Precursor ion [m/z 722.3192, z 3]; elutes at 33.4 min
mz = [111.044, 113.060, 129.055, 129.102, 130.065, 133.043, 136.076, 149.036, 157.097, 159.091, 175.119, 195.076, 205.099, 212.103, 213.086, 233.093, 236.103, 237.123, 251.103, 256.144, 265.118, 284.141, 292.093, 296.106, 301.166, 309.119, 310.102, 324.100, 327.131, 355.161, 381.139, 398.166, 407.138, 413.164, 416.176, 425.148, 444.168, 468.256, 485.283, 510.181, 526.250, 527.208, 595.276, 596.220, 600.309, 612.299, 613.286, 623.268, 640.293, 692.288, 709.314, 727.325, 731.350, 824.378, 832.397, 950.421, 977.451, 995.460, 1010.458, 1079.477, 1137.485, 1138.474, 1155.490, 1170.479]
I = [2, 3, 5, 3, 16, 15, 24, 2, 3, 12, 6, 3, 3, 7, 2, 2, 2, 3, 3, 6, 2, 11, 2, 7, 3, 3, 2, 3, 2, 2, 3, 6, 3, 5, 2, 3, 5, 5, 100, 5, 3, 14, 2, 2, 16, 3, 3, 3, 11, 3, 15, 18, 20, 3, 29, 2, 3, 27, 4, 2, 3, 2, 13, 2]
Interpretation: NPDAEISPWC(cam)YTMDPNVR
Reliability: 99%
Precursor error: +0.2 ppm; Backbone bonds with an ion: 14 of 17; Species: Homo sapiens
What each peak is:
ion	m/z
immonium C(cam)	133.043
immonium Y	136.076
immonium W	159.091
y1	175.119
b2-NH3	195.076
internal-TM-CO	205.099
b2	212.103
internal-PD	213.086
internal-TM	233.093
internal-YT-CO	237.123
internal-PW-CO	256.144
internal-YT	265.118
internal-PW	284.141
internal-C(cam)Y-CO	296.106
b3-H2O	309.119
b3-NH3	310.102
internal-C(cam)Y	324.100
b3	327.131
b4-NH3	381.139
b4	398.166
internal-C(cam)YT-H2O	407.138
internal-PDAE	413.164
internal-C(cam)YT	425.148
internal-PWC(cam)	444.168
y4-NH3	468.256
y4	485.283
b5-NH3	510.181
internal-PDAEI	526.250
b5	527.208
y5	600.309
a6	612.299
internal-PDAEIS	613.286
b6-NH3	623.268
b6	640.293
b7-H2O	709.314
b7	727.325
y6	731.350
b8	824.378
y7	832.397
y8-H2O	977.451
y8	995.460
b9	1010.458
y9-H2O	1137.485
y9-NH3	1138.474
y9	1155.490
b10	1170.479

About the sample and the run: Taxon: Homo sapiens. Sample details: material: high density lipoprotein (HDL) particles; clinical group: healthy control; fraction: SCX salt step 100 mM; method: 2D SCX/RP LC-MS/MS, Q Exactive. Digestion: trypsin. Ions fragmented via HCD.